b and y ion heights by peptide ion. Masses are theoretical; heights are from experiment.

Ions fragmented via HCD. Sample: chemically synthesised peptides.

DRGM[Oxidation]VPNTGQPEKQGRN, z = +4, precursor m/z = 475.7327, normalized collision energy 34
133.061	20	y1
238.600	130	b4++
272.135	30	b2
288.134	10	b5++
301.672	10	y5++
329.157	140	b3
336.660	10	b6++
346.183	70	y3
414.720	190	y7++
442.557	170	y12+++
474.242	100	y4
476.192	999	b4
478.749	10	y8++
507.260	90	y9++
557.784	180	y10++
575.261	330	b5
602.337	70	y5
614.805	220	y11++
663.331	300	y12++
731.379	30	y6
786.356	10	b7
828.432	250	y7
1013.512	20	y9
1114.560	10	y10

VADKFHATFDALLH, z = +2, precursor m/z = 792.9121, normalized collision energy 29
156.077	999	y1
171.113	40	b2
269.161	270	y2
286.140	40	b3
382.245	40	y3
414.235	70	b4
453.282	80	y4
512.764	20	y9++
561.303	140	b5
566.775	60	b10++
568.309	20	y5
586.298	20	y10++
602.293	150	b11++
650.346	80	y11++
658.835	80	b12++
698.362	90	b6
707.859	50	y12++
715.377	60	y6
743.378	40	y13++
769.399	90	b7
816.425	70	y7
870.447	50	b8
887.462	90	y8
1017.515	30	b9
1024.521	160	y9
1132.542	70	b10
1171.589	80	y10
1203.579	90	b11
1316.663	190	b12
1429.747	250	b13

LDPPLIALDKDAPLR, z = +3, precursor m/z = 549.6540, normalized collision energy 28
229.118	296	b2
350.211	74	y6++
385.256	74	y3
456.293	148	y4
571.320	74	y5
612.869	37	y11++
661.396	407	y12++
709.922	999	y13++
720.429	74	b7
767.435	74	y14++

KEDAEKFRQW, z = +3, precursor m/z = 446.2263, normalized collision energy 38
205.097	70	y1
258.145	50	b2
333.156	40	y2
373.172	60	b3
382.714	70	y5++
444.209	50	b4
447.235	60	y6++
482.754	80	y7++
489.257	290	y3
540.267	80	y8++
604.788	60	y9++
636.325	999	y4
764.420	420	y5
893.463	210	y6
964.500	80	y7
1079.527	30	y8

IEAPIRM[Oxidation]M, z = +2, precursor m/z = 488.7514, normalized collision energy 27
150.058	40	y1
243.134	839	b2
297.094	20	y2
314.171	190	b3
332.169	400	y5++
367.688	230	y6++
414.226	30	b7++
453.195	50	y3
566.279	70	y4
663.332	829	y5
680.409	20	b6
734.369	999	y6
827.444	30	b7
863.411	280	y7

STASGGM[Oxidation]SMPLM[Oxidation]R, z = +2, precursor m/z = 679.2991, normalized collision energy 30
175.119	100	y1
189.087	160	b2
260.124	70	b3
322.154	30	y2
347.156	40	b4
435.238	30	y3
449.203	30	y7++
506.225	20	y9++
532.291	999	y4
549.741	110	y10++
585.259	80	y11++
663.332	170	y5
750.364	320	y6
897.399	110	y7
954.421	120	y8
1011.442	320	y9
1098.474	200	y10
1169.511	110	y11

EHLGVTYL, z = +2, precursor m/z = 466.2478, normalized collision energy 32
132.102	999	y1
267.109	729	b2
295.165	410	y2
380.193	569	b3
437.214	340	b4
536.283	460	b5
637.330	480	b6
800.394	130	b7

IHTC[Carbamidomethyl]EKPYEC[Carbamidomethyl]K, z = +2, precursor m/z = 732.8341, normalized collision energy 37
147.113	100	y1
251.150	999	b2
307.143	470	y2
352.198	120	b3
436.186	90	y3
599.249	80	y4
641.271	40	b5
676.292	150	y10++
696.302	749	y5
824.397	110	y6
953.440	40	y7
1113.470	150	y8
1158.525	30	b9
1214.518	280	y9

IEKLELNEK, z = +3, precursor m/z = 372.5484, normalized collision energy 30
147.113	999	y1
243.134	143	b2
276.155	143	y2
363.723	110	b6++
371.229	252	b3
390.198	505	y3
437.256	340	y7++
501.777	154	y8++
503.282	604	y4
613.356	44	b5
632.325	615	y5
745.409	977	y6

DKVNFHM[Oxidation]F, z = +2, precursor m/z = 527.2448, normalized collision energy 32
166.086	999	y1
244.129	549	b2
313.122	400	y2
343.198	280	b3
371.188	300	b6++
444.705	280	b7++
450.181	460	y3
469.731	220	y7++
597.249	170	y4
711.292	519	y5
741.368	470	b6
810.360	539	y6